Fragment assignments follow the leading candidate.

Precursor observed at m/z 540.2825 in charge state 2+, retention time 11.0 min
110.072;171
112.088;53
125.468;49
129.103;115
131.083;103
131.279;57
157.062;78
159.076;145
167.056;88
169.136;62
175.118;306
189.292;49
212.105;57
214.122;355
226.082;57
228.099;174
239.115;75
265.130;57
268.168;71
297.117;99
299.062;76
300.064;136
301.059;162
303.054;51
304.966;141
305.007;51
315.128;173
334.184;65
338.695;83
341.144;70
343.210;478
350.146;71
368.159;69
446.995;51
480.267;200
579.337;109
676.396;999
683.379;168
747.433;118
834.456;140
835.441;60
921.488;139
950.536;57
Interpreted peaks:
imm H: 110.07
imm R-NH3: 112.09
a2: 131.08
b2: 159.08
y1: 175.12
b3-H2O: 228.10
b4-H2O: 315.13
int PVH: 334.18
y6++: 338.70
y3: 343.21
y4: 480.27
y5: 579.34
y6: 676.40
y7: 747.43
y8: 834.46
y9: 921.49
Possible peptides:
#1 ASSSAPVHPAR - very strong
Formula: C45H74N16O15
Precursor error: -1.4 ppm
Backbone bonds with an ion: 8 of 10
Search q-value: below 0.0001
Organism: Mycobacterium tuberculosis
Measured neutral mass: 1078.550 Da
Order not shown by the fragments: A1-S2, P9-A10

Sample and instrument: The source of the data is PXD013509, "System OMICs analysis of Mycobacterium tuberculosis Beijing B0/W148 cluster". Taxon: Mycobacterium tuberculosis. Sample conditions: material: cells; medium: Middlebrook 7H9 with OADC; extract: whole-cell lysate, in-gel trypsin digest. Digestion: trypsin. Measured on Q Exactive.